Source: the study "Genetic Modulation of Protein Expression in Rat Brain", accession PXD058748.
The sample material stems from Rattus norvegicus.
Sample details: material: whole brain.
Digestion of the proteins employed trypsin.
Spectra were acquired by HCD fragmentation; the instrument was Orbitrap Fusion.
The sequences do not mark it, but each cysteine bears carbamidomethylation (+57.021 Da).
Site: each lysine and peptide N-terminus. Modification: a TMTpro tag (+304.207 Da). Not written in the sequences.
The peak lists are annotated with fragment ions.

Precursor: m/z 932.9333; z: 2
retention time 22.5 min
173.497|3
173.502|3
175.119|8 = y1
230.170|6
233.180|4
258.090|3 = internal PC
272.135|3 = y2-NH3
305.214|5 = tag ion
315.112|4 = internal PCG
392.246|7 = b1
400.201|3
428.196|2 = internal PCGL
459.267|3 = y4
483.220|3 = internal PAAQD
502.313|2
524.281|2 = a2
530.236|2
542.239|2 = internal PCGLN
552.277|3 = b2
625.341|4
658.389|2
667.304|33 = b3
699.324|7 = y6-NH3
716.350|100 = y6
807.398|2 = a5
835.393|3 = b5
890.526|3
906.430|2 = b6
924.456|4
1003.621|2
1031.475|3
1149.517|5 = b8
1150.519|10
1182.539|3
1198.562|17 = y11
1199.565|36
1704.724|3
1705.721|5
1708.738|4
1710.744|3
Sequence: SCDPAAQDPCGLNR (confidence 99%)
PTMs: only the fixed ones; Chemical formula: C68[13C]7H122N22[15N]2O27S2; Calculated mass: 1863.8528 Da; Precursor error: -0.4 ppm; Explained intensity: 67%; Order taken from the database: P4-A5, Q7-D8, P9-C10, G11-N13